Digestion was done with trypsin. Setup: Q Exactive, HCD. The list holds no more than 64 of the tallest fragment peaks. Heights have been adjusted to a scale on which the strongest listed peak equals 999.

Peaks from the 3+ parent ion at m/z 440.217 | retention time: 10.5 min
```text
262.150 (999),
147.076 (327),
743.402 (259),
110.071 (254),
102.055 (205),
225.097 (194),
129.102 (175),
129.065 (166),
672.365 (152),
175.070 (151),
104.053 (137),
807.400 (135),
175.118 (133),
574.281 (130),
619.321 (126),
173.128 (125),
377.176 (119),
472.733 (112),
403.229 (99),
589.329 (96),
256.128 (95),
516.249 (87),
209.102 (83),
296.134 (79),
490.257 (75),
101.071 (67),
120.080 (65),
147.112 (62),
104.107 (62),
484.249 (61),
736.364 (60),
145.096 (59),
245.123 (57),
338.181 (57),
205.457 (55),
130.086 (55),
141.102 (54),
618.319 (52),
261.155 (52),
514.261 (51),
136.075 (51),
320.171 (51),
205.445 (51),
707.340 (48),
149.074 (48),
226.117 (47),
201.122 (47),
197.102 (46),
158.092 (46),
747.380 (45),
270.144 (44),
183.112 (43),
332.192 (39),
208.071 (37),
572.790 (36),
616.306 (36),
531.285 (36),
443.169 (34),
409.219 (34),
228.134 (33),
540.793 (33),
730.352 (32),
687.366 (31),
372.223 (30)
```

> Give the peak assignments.
175.12 is y1 +R | 262.15 is y2 +S | 377.18 is y3 +D | 490.26 is y4 +I | 589.33 is y5 +V | 736.36 is y6 +M[+15.9949] | 807.40 is y7 +A | 472.73 is y8(2+) +H | 516.25 is y9(2+) +S | 572.79 is y10(2+) +L | 616.31 is y11(2+) +S | 175.07 is b2 +SS | 158.09 is y1-NH3 | 245.12 is y2-NH3 | 672.37 is y6-CH4SO | 743.40 is y7-CH4SO | 484.25 is y9-CH4SO(2+) | 540.79 is y10-CH4SO(2+) | 270.14 is b3-H2O | 147.08 is a2 | 173.13 is SL-CO internal | 183.11 is SL-H2O internal | 197.10 is SH-CO internal | 201.12 is SL internal | 209.10 is HA internal | 225.10 is SH internal | 296.13 is SHA internal | 320.17 is LSH-H2O internal | 338.18 is LSH internal | 409.22 is LSHA internal | 443.17 is SHAM[+15.9949] internal | 104.05 is Imm-M | 110.07 is Imm-H

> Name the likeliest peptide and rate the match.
{"SSLSHAM[+15.9949]VIDSR": "very high"}

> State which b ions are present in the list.
b2.

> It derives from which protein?
Sorting and assembly machinery component 50 homolog (Samm50, Q8BGH2), residues 256 to 267.